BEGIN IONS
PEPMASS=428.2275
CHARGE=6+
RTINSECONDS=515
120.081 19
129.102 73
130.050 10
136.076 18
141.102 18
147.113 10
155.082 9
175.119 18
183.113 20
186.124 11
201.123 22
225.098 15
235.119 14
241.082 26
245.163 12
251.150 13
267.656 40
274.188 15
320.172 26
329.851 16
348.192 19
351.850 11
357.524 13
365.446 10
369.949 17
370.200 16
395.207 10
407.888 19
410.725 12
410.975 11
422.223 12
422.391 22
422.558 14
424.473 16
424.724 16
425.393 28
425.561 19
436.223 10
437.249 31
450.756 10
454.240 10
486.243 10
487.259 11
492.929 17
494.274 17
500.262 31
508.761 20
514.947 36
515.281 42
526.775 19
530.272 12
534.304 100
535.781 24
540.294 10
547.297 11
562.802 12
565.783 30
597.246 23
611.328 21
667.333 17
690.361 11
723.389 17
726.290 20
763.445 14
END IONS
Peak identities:
y1 +R 175.119
y2 +V 274.188
y3 +Y 437.249
y4 +P 534.304
y4(2+) 267.656
y6 +TK 763.445
y7(2+) +H 450.756
y8(2+) +S 494.274
y8(3+) 329.851
y9(2+) +H 562.802
y10(2+) +P 611.328
y10(3+) 407.888
y12(2+) +GT 690.361
y13(3+) +P 492.929
b4-18 530.272
b5-18 667.333
b8-18(2+) 500.262
b9-18(2+) 535.781
a2 201.123
precursor-17(6+) 425.393
int. PG 155.082
int. GK 186.124
int. HS 225.098
int. PH 235.119
int. YR 320.172
int. SHTK 454.240
F immonium 120.081
Y immonium 136.076
precursor-17(6+) isotope 425.561
Best match: EVYRHFGKAPGTPHSHTKPYVR
Assignment confidence: secure, 99%
Modified residues: none | Theoretical neutral mass: 2563.3197 Da | Matched intensity: 49% | Backbone bonds with an ion: 11 of 21 | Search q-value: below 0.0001 | From protein: Large ribosomal subunit protein eL18 (Rpl18, P35980) | Residues: 147-168 | Measured neutral mass: 2563.321 Da | Order not shown by the fragments: E1-A9, G11-T12, T17-K18

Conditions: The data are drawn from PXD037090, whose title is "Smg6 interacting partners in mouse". Sample from Mus musculus. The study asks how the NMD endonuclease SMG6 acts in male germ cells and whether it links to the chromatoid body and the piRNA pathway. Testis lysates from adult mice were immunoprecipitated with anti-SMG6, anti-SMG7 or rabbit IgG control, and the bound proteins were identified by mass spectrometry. The sample: material: chromatoid body from testis; genotype: Smg6 germ-cell conditional knockout (Ngn3-Cre); extract: DDX4 immunoprecipitation (chromatoid body isolation). Digested with trypsin. These are HCD spectra acquired on LTQ Orbitrap Elite.